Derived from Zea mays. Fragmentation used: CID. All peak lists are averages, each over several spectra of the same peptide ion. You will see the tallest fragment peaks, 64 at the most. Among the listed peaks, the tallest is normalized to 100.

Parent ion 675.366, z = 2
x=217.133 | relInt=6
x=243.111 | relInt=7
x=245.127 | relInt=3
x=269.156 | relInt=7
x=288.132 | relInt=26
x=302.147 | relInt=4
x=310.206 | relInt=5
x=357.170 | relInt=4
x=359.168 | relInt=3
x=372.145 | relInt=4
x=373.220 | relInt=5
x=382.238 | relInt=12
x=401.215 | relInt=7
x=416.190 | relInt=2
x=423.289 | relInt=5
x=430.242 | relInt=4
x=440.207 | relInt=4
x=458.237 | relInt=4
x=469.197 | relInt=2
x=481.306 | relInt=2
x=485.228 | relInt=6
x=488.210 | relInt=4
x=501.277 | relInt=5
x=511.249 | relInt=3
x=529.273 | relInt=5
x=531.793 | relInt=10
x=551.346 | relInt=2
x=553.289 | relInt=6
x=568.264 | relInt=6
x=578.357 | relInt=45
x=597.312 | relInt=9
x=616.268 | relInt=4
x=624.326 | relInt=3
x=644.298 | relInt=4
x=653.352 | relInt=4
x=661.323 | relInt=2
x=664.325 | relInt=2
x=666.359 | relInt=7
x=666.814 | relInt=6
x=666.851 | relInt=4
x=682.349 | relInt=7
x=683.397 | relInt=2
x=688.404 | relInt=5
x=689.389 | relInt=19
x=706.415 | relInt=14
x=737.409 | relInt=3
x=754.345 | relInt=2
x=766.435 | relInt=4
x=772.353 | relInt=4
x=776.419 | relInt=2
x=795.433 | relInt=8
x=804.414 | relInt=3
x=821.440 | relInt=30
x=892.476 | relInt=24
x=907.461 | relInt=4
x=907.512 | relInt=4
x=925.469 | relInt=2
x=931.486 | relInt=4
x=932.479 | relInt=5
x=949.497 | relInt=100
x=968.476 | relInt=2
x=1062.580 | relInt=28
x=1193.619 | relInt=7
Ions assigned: 217.133 = ML-CO internal | 245.127 = ML internal | 269.156 = y2+ | 288.132 = b3+ | 302.147 = MLG internal | 310.206 = PVI internal | 357.170 = LGAD internal | 372.145 = GADQ internal | 373.220 = a4+ | 382.238 = y3+ | 401.215 = b4+ | 423.289 = PVIL internal | 430.242 = a5+ | 440.207 = DQPV internal | 458.237 = b5+ | 481.306 = y4+ | 501.277 = a6+ | 529.273 = b6+ | 531.793 = y10++ | 578.357 = y5+ | 597.312 = y11++ | 644.298 = b7+ | 689.389 = y6-NH3+ | 706.415 = y6+ | 754.345 = b8-H2O+ | 772.353 = b8+ | 804.414 = y7-NH3+ | 821.440 = y7+ | 892.476 = y8+ | 931.486 = y9-H2O+ | 932.479 = y9-NH3+ | 949.497 = y9+ | 968.476 = b10+ | 1062.580 = y10+ | 1193.619 = y11+
Peptide: GVMLGADQPVILH
Probability: 99%
Not ruled out: none
Modified residues: none | Molecular formula: C60H100N16O17S | Intensity explained: 79%